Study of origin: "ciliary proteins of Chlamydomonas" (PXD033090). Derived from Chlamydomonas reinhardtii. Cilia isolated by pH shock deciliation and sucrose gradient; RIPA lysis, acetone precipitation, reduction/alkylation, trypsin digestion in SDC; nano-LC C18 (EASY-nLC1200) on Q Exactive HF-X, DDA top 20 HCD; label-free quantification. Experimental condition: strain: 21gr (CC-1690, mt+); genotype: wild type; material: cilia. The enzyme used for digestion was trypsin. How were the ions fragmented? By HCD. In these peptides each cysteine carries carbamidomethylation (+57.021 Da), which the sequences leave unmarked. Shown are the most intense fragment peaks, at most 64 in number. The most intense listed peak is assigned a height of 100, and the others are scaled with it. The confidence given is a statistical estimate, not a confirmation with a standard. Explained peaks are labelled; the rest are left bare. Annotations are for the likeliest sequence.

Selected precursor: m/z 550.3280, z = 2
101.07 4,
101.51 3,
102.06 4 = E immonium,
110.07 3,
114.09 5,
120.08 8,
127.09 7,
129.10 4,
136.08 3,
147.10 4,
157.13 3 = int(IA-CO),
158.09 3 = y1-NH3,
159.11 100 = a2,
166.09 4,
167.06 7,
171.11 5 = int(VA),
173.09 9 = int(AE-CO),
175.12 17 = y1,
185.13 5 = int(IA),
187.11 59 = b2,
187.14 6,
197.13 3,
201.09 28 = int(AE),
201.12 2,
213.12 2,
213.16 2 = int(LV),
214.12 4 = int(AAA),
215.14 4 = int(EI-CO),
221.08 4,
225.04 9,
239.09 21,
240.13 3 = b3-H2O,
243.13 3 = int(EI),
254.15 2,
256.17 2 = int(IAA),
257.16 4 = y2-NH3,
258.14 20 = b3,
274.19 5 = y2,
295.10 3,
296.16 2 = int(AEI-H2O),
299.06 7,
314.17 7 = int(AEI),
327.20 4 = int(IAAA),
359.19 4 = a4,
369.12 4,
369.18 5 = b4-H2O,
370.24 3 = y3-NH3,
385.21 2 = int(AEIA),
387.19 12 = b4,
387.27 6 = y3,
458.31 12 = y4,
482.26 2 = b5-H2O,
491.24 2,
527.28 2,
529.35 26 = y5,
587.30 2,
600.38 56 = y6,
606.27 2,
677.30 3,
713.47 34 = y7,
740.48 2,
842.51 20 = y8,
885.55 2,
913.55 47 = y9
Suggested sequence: SVAEIAAALVR (confidence 0.99)
Mods: none; Formula: C48H86N14O15; Error: +1.6 ppm; Cleavages seen: 9 of 10; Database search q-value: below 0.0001; Protein match: Uncharacterized protein (CHLRE_04g215250v5, A0A2K3DTS5); Residues: 1610-1620; Measured neutral mass: 1098.641 Da; Residues whose order the peaks leave open: S1-V2